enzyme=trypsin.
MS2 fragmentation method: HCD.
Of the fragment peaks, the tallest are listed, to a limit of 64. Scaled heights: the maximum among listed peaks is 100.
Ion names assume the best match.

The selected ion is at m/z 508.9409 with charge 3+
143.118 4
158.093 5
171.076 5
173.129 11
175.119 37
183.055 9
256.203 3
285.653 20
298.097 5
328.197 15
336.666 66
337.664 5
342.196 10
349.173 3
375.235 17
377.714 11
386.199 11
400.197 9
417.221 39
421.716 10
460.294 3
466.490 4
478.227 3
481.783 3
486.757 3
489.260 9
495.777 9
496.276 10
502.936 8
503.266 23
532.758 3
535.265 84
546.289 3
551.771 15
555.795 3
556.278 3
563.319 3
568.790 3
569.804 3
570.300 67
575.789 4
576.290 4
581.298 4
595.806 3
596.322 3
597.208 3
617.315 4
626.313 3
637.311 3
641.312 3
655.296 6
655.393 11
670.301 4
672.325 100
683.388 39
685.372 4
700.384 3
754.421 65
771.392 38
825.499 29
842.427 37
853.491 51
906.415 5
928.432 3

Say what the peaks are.
175.119 y(1) +R | 375.235 y(3) +TV | 535.265 y(4) +C(+57.02) | 672.325 y(5) +H | 336.666 y(5)++ | 771.392 y(6) +V | 386.199 y(6)++ | 842.427 y(7) +A | 421.716 y(7)++ | 570.300 b(4) | 285.653 b(4)++ | 683.388 b(5) +I | 342.196 b(5)++ | 754.421 b(6) +A | 377.714 b(6)++ | 853.491 b(7) +V | 495.777 b(8)++ +H | 575.789 b(9)++ +C(+57.02) | 626.313 b(10)++ +T | 158.093 y(1)-NH3 | 655.296 y(5)-NH3 | 617.315 b(10)-H2O++ | 655.393 a(5) | 825.499 a(7) | 502.936 precursor-H2O+++ | 503.266 precursor-NH3+++ | 298.097 int HC(+57.02) | 496.276 b(8)++ 13C | 576.290 b(9)++ 13C

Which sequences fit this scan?
(+42.01)-RNEKIAVHC(+57.02)TVR (confidence 90%); else RNEK(+42.01)IAVHC(+57.02)TVR (confidence 10%)
Too few site-determining ions to place the modification firmly.

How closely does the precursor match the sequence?
Error in ppm: +1.2 (calculated m/z 508.9403).